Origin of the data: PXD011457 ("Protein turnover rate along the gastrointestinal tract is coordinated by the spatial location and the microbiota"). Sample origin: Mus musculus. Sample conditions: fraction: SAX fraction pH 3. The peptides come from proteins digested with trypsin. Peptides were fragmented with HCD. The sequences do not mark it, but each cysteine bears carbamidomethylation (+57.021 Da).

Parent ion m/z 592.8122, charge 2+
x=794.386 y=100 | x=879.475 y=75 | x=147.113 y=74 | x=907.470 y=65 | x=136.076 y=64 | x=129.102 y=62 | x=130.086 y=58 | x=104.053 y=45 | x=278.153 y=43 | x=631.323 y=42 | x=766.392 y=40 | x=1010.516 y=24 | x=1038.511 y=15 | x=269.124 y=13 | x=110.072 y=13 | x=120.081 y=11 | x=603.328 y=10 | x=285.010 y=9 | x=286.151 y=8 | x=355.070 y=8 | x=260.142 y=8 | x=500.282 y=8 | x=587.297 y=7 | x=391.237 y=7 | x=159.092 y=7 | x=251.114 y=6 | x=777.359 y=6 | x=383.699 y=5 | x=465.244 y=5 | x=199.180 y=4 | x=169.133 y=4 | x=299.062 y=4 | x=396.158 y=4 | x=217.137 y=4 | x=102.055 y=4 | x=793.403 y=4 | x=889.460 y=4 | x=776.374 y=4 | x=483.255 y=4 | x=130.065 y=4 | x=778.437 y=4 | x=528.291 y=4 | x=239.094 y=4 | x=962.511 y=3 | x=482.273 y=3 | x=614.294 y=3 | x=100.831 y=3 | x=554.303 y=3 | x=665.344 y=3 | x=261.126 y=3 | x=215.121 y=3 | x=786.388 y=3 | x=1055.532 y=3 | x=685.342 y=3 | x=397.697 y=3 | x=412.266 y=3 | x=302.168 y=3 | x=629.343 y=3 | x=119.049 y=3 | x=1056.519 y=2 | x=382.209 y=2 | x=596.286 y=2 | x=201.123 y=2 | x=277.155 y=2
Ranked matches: {"ERITMYLMK": "99%"}
Modified residues: none
Calculated monoisotopic mass: 1183.6093 Da
Precursor error: +0.4 ppm
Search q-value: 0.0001
Species: Mus musculus
Interpreted peaks:
x=794.386 y=100 "b6" | x=879.475 y=75 "a7" | x=147.113 y=74 "y1" | x=907.470 y=65 "b7" | x=136.076 y=64 "imm(Y)" | x=129.102 y=62 "y1-H2O" | x=130.086 y=58 "y1-NH3" | x=104.053 y=45 "imm(M)" | x=278.153 y=43 "y2" | x=631.323 y=42 "b5" | x=766.392 y=40 "a6" | x=1010.516 y=24 "a8" | x=1038.511 y=15 "b8" | x=269.124 y=13 "b2-NH3" | x=110.072 y=13 "none" | x=120.081 y=11 "none" | x=603.328 y=10 "a5" | x=285.010 y=9 "none" | x=286.151 y=8 "b2" | x=355.070 y=8 "none" | x=260.142 y=8 "y2-H2O" | x=500.282 y=8 "b4" | x=587.297 y=7 "none" | x=391.237 y=7 "y3" | x=159.092 y=7 "none" | x=251.114 y=6 "none" | x=777.359 y=6 "b6-NH3" | x=383.699 y=5 "none" | x=465.244 y=5 "none" | x=199.180 y=4 "none" | x=169.133 y=4 "none" | x=299.062 y=4 "none" | x=396.158 y=4 "internal TMY" | x=217.137 y=4 "none" | x=102.055 y=4 "a1" | x=793.403 y=4 "none" | x=889.460 y=4 "b7-H2O" | x=776.374 y=4 "b6-H2O" | x=483.255 y=4 "b4-NH3" | x=130.065 y=4 "none" | x=778.437 y=4 "none" | x=528.291 y=4 "y8++" | x=239.094 y=4 "none" | x=962.511 y=3 "none" | x=482.273 y=3 "b4-H2O" | x=614.294 y=3 "b5-NH3" | x=100.831 y=3 "none" | x=554.303 y=3 "y4" | x=665.344 y=3 "none" | x=261.126 y=3 "y2-NH3" | x=215.121 y=3 "none" | x=786.388 y=3 "y6" | x=1055.532 y=3 "none" | x=685.342 y=3 "y5" | x=397.697 y=3 "b6++" | x=412.266 y=3 "none" | x=302.168 y=3 "none" | x=629.343 y=3 "none" | x=119.049 y=3 "none" | x=1056.519 y=2 "none" | x=382.209 y=2 "b3-NH3" | x=596.286 y=2 "none" | x=201.123 y=2 "none" | x=277.155 y=2 "internal YL"